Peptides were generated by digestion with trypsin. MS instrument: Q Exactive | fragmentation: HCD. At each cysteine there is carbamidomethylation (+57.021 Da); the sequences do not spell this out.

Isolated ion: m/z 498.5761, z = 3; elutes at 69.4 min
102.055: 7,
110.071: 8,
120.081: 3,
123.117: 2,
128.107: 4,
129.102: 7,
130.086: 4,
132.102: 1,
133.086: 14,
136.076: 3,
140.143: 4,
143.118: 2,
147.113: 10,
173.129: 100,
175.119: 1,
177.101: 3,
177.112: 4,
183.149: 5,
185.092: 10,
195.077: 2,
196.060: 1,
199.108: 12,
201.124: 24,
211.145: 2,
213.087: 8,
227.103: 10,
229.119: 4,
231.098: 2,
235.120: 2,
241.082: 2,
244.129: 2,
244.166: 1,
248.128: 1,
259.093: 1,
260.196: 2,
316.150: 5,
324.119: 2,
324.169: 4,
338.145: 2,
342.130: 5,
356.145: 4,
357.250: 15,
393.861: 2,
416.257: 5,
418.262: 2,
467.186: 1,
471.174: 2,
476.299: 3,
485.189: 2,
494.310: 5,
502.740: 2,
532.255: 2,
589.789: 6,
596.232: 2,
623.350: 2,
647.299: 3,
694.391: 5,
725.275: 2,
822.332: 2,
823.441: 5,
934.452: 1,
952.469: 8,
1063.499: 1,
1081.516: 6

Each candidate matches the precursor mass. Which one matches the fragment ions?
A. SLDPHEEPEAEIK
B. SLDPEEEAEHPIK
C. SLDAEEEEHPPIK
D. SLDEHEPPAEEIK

Candidate B. A count of matched b and y ions gives 7 for A, 13 for B, 7 for C and 7 for D.

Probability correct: 99%
Fragment matches: 102.055 is imm(E); 110.071 is imm(H); 129.102 is y1-H2O; 130.086 is y1-NH3; 147.113 is y1; 173.129 is a2; 183.149 is internal PI-CO; 185.092 is internal DP-CO; 199.108 is internal PE-CO; 201.124 is b2; 211.145 is internal PI; 213.087 is internal DP; 227.103 is internal PE; 229.119 is internal LD; 231.098 is internal EE-CO; 235.120 is internal HP; 241.082 is internal EE-H2O; 259.093 is internal EE; 260.196 is y2; 316.150 is b3; 324.119 is internal DPE-H2O; 338.145 is internal AEH; 342.130 is internal DPE; 356.145 is internal PEE; 357.250 is y3; 467.186 is internal EAEH; 471.174 is internal DPEE; 476.299 is y4-H2O; 485.189 is internal PEEE; 494.310 is y4; 532.255 is y9-H2O 2+; 589.789 is y10 2+; 623.350 is y5; 647.299 is y11 2+; 694.391 is y6; 823.441 is y7; 934.452 is y8-H2O; 952.469 is y8; 1063.499 is y9-H2O; 1081.516 is y9